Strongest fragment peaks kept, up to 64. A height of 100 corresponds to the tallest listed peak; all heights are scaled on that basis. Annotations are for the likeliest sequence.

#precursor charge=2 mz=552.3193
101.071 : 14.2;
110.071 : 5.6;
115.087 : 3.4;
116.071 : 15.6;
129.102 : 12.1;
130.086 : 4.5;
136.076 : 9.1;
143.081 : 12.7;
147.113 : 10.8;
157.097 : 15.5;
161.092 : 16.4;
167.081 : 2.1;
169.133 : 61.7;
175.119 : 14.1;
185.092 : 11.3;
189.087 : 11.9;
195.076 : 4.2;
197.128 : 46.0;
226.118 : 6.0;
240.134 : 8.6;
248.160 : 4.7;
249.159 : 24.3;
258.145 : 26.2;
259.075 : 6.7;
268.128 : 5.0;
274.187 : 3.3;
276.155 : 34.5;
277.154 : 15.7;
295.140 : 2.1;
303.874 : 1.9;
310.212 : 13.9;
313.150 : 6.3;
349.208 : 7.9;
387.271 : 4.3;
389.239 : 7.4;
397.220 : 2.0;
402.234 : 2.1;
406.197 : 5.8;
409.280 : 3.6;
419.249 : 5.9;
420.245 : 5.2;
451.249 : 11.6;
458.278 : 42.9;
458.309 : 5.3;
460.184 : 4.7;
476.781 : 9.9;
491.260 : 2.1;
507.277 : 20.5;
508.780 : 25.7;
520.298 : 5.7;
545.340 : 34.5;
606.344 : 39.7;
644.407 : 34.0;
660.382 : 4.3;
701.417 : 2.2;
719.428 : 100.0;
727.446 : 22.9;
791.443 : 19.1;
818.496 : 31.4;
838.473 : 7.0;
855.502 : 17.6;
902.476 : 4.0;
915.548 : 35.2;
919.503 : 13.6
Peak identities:
  147.113 y1
  248.160 y2
  349.208 y3
  420.245 y4
  507.277 y5
  606.344 y6
  719.428 y7
  818.496 y8
  915.548 y9
  458.278 y9^2+
  189.087 b2
  129.102 y1-H2O
  130.086 y1-NH3
  402.234 y4-H2O
  701.417 y7-H2O
  268.128 b3-H2O
  161.092 a2
  258.145 a3
  310.212 int. PVI
  409.280 int. PVIV
Proposed peptide: STPVIVSATTK
Assignment confidence: 0.99
Other candidates: nothing close
Modifications: none
Molecular formula: C48H86N12O17
Monoisotopic mass: 1102.6234 Da
Error: +0.6 ppm
Intensity explained: 41%
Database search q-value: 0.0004
Precursor neutral mass: 1102.624 Da
Order taken from the database: S1-T2
Likely also present: SPQM(+15.99)VSAIVR (2+), giving y1 175.119, b2 185.092, y2 274.187, b3 313.150, y3 387.271, y4 458.309, b4 460.184, y5 545.340, y6 644.407, y7 791.443, y8 919.503

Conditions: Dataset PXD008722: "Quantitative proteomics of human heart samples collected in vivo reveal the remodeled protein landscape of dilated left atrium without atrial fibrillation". Sample organism: Homo sapiens. Sample conditions: material: right atrium biopsy; clinical group: mitral valve regurgitation; fraction: 8. Protein cleavage by trypsin. MS/MS on Q Exactive, fragmentation by HCD.